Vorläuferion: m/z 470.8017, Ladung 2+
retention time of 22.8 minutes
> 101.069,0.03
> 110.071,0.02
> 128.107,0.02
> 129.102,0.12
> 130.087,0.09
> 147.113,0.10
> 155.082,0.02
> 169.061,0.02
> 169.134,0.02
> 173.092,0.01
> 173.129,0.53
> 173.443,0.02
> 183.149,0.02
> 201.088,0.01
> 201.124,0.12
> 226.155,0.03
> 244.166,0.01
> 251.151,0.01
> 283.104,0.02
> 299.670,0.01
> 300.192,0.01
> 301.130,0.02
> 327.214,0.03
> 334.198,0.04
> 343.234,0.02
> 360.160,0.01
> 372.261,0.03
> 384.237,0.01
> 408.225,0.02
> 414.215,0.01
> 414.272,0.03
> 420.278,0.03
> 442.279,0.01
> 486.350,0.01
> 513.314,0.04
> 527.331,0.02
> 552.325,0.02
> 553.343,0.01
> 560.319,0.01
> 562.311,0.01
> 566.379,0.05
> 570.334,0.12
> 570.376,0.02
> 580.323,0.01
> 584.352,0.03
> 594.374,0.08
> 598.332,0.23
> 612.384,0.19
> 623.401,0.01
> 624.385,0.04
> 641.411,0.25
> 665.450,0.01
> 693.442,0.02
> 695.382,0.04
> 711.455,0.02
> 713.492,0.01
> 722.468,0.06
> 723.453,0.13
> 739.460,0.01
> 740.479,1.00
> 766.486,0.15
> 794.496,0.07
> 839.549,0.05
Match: TVVARGPLK (firm, 99%)
Formula: C42H77N13O11 | Calculated monoisotopic mass: 939.5866 Da | Error: +2.4 ppm | Bonds covered: 7 of 8 | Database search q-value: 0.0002 | Order not shown by the fragments: P7-L8
Peaks accounted for: 147.113 y1, 414.272 y4, 570.376 y5, 641.411 y6, 740.479 y7, 839.549 y8, 420.278 y8^2, 201.124 b2, 300.192 b3, 527.331 b5, 584.352 b6, 794.496 b8, 129.102 y1-18, 130.087 y1-17, 553.343 y5-17, 624.385 y6-17, 723.453 y7-17, 173.129 a2, 155.082 internal GP, 327.214 internal VAR, 384.237 internal VARG

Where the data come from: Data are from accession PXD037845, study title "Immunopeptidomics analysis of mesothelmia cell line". The origin of the sample is Homo sapiens. Cryomilled cells lysed in IGEPAL buffer; HLA-I complexes captured with W6/32 antibody, eluted with 10% acetic acid, RP-HPLC fractionated into 48 fractions concatenated to 10; nanoLC C18 Orbitrap Fusion DDA, HCD, no enzyme. Digestion enzyme: none used. Recorded on Orbitrap Fusion.